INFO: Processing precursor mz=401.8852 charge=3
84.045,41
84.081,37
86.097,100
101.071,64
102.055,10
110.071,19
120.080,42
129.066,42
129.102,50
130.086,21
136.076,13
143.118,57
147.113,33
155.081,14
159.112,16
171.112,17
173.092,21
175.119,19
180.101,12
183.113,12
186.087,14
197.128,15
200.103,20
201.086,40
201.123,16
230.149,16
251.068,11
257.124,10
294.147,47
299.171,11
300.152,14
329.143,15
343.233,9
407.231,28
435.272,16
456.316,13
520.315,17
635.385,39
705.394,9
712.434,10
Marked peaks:
86.097: imm(L/I)
101.071: a2
129.102: y1-H2O
294.147: y2
129.066: b2
84.045: imm(E-H2O)
84.081: imm(K-NH3)
147.113: y1
407.231: y3
130.086: y1-NH3
200.103: b3
520.315: y4
230.149: y2-CH4SO
329.143: b4
456.316: y4-CH4SO
299.171: internal GQL
257.124: internal AGQ
712.434: y7-CH4SO
102.055: imm(E)
343.233: y3-CH4SO
705.394: y6
ID: GAAEVAGQLIM[Oxidation]K
Reliability: near certain
Mods: oxidation on M11; Monoisotopic mass: 1202.6329 Da; Precursor mass error: +0.7 ppm; Backbone bonds with an ion: 8 of 11; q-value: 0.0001; Measured neutral mass: 1202.634 Da

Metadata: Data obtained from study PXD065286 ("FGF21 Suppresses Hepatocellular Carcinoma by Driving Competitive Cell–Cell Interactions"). Origin (species): Canis lupus familiaris. Recorded for this sample: strain: MDCK; material: cells; genotype: FLAG-tagged ASK1 stable expression with tetracycline-inducible Scrib shRNA; extract: biotin switch, anti-FLAG immunoprecipitation of ASK1, trypsin digest. The digest was prepared with trypsin. Acquisition was done on Q Exactive.